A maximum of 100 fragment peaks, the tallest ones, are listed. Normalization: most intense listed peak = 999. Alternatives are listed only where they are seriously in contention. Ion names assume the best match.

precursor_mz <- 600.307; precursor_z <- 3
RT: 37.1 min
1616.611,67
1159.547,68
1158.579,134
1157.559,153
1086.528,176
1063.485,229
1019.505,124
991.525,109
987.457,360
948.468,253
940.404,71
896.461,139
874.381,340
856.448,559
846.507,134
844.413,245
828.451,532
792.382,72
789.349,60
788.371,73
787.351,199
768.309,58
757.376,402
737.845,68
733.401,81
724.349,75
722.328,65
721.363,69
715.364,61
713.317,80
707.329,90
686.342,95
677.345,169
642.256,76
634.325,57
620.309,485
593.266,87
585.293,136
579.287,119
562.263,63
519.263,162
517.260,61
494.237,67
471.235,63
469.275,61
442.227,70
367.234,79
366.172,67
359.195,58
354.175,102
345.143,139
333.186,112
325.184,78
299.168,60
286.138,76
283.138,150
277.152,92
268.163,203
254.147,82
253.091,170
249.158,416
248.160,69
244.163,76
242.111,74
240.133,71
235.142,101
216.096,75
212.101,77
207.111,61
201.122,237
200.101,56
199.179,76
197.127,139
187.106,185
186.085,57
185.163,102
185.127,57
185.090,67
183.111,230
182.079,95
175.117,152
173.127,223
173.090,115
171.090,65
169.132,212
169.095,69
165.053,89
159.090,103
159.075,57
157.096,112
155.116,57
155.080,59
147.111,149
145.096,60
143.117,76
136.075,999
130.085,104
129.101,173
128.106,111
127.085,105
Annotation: y1 at 147.111, y5 at 593.266, y7 at 787.351, y8 at 874.381, y9 at 987.457, y9^2+ at 494.237, y10 at 1086.528, y11 at 1157.559, y11^2+ at 579.287, y13^2+ at 677.345, b2 at 201.122, b4 at 359.195, y1-H2O at 129.101, y1-NH3 at 130.085, y12-NH3^2+ at 620.309, b2-H2O at 183.111, b3-H2O at 254.147, a2 at 173.127, a3 at 244.163, int PVA at 268.163, int PVAV at 367.234
Candidate peptides: {"VTASSPVAVLSGHSC[+57.0215]AQK": 0.99}
PTMs: carbamidomethylation on C15
Organism: Homo sapiens
Neutral mass: 1797.899 Da
Order not shown by the fragments: V1-T2, A3-S4, P6-V7, G12-H13, S14-Q17

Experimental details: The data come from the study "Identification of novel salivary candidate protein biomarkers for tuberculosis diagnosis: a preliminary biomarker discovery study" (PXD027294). The sample material stems from Homo sapiens. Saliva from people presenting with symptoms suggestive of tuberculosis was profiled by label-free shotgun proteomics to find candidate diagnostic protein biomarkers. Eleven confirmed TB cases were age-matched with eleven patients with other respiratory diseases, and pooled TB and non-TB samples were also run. Sample details: material: saliva. The sample was digested using trypsin. Instrument and fragmentation method: Q Exactive, HCD.